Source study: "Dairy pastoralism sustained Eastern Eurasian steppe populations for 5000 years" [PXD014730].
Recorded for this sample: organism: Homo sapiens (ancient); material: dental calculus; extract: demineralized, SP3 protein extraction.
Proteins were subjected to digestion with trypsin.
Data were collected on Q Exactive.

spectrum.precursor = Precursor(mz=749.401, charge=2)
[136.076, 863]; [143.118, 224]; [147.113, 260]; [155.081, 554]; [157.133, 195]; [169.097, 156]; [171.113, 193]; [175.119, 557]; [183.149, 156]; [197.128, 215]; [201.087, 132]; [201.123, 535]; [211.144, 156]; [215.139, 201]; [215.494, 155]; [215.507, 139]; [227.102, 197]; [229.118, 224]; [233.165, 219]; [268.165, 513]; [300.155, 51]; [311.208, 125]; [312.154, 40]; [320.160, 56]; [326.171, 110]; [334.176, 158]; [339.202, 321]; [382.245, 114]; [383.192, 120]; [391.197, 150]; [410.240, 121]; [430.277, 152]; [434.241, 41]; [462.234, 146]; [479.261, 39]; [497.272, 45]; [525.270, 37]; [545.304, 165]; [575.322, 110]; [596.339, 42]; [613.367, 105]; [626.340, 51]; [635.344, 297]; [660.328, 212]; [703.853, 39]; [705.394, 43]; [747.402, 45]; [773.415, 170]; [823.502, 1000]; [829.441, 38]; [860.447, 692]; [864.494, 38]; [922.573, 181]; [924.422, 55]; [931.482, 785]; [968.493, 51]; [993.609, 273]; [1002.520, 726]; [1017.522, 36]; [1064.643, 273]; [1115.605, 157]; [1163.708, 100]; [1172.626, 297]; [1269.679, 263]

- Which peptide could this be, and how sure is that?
  DIPGLAASIN(+0.98)DLAAR
Certainty: 99%

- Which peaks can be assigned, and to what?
  175.119,y(1)
201.123,a(2)
229.118,b(2)
268.165,int(IPG)
300.155,int(DLA)
326.171,b(3)
339.202,int(PGLA)
383.192,b(4)
410.240,int(PGLAA)
430.277,y(4)
497.272,int(PGLAAS)
545.304,y(5)
626.340,y(13)-H2O^2+
635.344,y(13)^2+
660.328,y(6)
773.415,y(7)
860.447,y(8)
931.482,y(9)
1002.520,y(10)
1115.605,y(11)
1172.626,y(12)
1269.679,y(13)

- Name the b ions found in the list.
  b2, b3 and b4.

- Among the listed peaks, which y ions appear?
  y1, y4, y5, y6, y7, y8, y9, y10, y11, y12 and y13.

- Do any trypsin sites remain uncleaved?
  No.